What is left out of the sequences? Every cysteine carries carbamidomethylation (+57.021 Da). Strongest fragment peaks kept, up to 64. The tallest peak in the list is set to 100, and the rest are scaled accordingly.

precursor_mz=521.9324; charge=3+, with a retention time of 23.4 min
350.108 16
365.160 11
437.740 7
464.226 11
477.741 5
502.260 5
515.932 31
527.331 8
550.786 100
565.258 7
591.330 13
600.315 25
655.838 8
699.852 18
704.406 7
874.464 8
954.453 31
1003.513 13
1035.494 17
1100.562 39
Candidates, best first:
#1 FGLEGGESLIPGMKE [0.35]
Precursor neutral mass: 1562.775 Da
Fragment assignments: 1100.562 -> b11+, 515.932 -> prec-H2O+++, 699.852 -> b14-H2O++, 1003.513 -> b10+, 874.464 -> y8+, 437.740 -> y8++, 502.260 -> y9++

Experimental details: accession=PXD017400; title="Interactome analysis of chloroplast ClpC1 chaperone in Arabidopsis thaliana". Species: Arabidopsis thaliana. In vivo substrate trapping of the chloroplast chaperone CLPC1 in Arabidopsis thaliana. Rosette leaf extracts from plants expressing STREPII-tagged CLPC1 wild type or a Walker B trap mutant were affinity purified and analysed by gel-slice LC-MS/MS to find enriched interactors. Experimental condition: material: rosette leaf, StrepTactin affinity eluate. Digestion enzyme: trypsin. Note that the instrument was Q Exactive.